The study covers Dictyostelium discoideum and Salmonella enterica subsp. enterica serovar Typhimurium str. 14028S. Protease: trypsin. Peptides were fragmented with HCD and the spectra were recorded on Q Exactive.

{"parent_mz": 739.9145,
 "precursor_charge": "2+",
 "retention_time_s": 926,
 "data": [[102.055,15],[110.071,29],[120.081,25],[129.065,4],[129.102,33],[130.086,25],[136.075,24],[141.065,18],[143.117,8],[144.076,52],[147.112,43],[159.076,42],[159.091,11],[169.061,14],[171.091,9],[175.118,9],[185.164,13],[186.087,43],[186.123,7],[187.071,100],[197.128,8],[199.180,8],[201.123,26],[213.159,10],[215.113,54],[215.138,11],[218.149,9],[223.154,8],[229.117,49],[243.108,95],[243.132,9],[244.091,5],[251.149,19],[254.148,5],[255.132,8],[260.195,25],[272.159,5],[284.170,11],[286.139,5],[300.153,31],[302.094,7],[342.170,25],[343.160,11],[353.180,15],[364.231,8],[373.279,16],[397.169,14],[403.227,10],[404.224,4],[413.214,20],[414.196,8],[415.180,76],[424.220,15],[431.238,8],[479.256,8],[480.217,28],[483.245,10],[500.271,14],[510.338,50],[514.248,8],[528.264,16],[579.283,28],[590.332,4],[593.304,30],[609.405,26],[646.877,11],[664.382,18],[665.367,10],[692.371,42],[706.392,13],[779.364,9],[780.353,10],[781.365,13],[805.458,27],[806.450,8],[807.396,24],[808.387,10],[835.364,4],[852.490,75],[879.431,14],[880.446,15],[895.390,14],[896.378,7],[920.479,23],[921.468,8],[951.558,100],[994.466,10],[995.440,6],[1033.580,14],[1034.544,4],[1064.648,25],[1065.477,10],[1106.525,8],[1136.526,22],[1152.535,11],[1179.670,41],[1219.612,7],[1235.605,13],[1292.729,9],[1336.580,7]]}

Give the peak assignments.
y1 147.112; y2 260.195; y3 373.279; y4 510.338; y5 609.405; y7 852.490; y8 951.558; y9 1064.648; y10 1179.670; y10++ 590.332; y11++ 646.877; b2 187.071; b3 300.153; b4 415.180; b5 528.264; y1-H2O 129.102; y1-NH3 130.086; b2-H2O 169.061; b4-H2O 397.169; a2 159.076; a3 272.159; a5 500.271; VNE internal 343.160; HII internal 364.231; EVHI internal 479.256; NEVH internal 480.217; Imm-E 102.055; Imm-H 110.071

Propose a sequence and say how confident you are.
GQ(deam)IDIVNEVHIIK
Reliability: secure

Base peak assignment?
Assignment for m/z 951.558: y8, i.e. the last 8 residues (VNEVHIIK), charge 1+.

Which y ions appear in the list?
y1, y2, y3, y4, y5, y7, y8, y9, y10 and y11.

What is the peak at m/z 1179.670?
The annotation at m/z 1179.670 is y10, which stands for the last 10 residues (DIVNEVHIIK), charge 1+.